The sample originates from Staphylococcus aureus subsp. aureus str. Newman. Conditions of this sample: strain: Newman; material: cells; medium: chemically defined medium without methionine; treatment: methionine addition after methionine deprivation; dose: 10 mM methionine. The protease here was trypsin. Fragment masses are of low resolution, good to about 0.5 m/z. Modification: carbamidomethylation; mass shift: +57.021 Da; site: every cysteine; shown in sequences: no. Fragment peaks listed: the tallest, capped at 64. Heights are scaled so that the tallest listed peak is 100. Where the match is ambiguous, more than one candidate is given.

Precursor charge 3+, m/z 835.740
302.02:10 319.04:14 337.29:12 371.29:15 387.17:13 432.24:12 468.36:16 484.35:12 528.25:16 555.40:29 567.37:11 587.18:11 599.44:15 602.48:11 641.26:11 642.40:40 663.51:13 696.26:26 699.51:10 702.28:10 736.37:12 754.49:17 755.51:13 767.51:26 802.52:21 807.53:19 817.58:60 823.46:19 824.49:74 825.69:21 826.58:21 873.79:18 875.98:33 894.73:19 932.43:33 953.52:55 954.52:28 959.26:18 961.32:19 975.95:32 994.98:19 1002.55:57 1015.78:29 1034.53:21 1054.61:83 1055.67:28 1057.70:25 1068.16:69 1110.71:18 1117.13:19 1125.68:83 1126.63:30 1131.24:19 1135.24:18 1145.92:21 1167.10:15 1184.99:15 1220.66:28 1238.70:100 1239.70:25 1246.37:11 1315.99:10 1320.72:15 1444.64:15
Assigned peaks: y_3 +SEK[+8.0142] (371.29) | y_4 +I (484.35) | y_5 +A (555.40) | y_6 +S (642.40) | y_8 +AL (826.58) | y_20++ (1131.24) | b_5 (602.48) | b_11 (1320.72) | b_15++ (875.98) | b_16++ +L (932.43) | b_17++ +S (975.95) | b_19++ +AI (1068.16) | b_18-H2O++ (1002.55) | b_21-H2O++ (1167.10)
Rank 1: MLELDDVDLEFTEEALSAISEK[+8.0142] (good)
Modifications: a heavy SILAC label on K22; Calculated monoisotopic mass: 2504.1971 Da; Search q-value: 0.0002; Protein's organism: Staphylococcus aureus; Observed mass: 2504.198 Da